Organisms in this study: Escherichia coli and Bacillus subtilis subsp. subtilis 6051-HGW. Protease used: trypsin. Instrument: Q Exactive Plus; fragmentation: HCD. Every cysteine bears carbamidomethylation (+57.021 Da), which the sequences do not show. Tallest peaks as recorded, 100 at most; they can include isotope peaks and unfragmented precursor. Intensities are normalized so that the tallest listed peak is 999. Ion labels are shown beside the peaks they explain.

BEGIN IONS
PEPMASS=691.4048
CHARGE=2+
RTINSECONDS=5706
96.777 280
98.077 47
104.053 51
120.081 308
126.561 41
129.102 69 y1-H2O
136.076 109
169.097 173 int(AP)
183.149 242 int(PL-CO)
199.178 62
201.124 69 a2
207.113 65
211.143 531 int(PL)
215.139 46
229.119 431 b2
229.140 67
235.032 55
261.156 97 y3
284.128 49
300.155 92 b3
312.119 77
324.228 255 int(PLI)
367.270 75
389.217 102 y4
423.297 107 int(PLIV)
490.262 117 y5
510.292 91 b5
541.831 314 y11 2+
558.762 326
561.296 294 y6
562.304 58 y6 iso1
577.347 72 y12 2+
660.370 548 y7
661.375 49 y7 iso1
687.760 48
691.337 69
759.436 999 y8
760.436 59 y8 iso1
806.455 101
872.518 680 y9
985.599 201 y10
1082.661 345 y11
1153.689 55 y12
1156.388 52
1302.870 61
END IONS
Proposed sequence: LDAPLIVVATQGGK
Certainty: 0.99
Lower-ranked matches: n/a
Modified residues: none
Chemical formula: C62H108N16O19
Precursor error: -1.9 ppm
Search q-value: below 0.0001
Protein match: Pyruvate kinase I (pykF, P0AD62)
Precursor neutral mass: 1380.795 Da
Order not fixed by the main ion series: L1-D2, G12-K14